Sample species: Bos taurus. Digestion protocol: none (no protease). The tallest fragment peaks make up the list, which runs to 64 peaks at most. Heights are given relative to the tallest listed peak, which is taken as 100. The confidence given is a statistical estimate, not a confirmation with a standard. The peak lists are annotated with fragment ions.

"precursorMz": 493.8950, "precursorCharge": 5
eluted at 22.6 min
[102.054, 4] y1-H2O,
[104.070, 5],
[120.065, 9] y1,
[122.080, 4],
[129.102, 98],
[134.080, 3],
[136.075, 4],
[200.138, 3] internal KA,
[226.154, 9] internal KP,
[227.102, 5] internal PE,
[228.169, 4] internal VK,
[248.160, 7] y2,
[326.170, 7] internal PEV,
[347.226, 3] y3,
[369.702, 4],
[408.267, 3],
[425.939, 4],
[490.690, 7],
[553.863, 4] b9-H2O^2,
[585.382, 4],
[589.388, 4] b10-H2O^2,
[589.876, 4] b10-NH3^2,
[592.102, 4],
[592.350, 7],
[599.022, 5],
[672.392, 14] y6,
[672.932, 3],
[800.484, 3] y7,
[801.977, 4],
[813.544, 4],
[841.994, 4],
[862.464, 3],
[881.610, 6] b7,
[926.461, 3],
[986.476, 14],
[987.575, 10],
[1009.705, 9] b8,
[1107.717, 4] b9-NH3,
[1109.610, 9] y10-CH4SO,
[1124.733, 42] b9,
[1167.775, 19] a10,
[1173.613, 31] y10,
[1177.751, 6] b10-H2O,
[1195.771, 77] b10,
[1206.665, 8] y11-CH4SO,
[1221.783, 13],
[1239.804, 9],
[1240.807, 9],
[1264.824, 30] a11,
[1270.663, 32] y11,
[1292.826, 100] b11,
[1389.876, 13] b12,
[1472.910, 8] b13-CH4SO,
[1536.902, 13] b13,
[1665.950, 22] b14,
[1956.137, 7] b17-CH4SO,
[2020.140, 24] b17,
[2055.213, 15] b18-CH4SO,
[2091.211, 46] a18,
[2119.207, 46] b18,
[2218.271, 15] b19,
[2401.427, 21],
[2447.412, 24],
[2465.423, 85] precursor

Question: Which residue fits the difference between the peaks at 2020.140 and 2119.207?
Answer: With a residue mass of 99.068, valine (V) matches the gap of 99.067.

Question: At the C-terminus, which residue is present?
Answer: Threonine [T].

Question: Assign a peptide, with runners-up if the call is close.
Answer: KRLRKAKKDAPPM[+15.9949]EKPEVVKT
Conf.: 0.99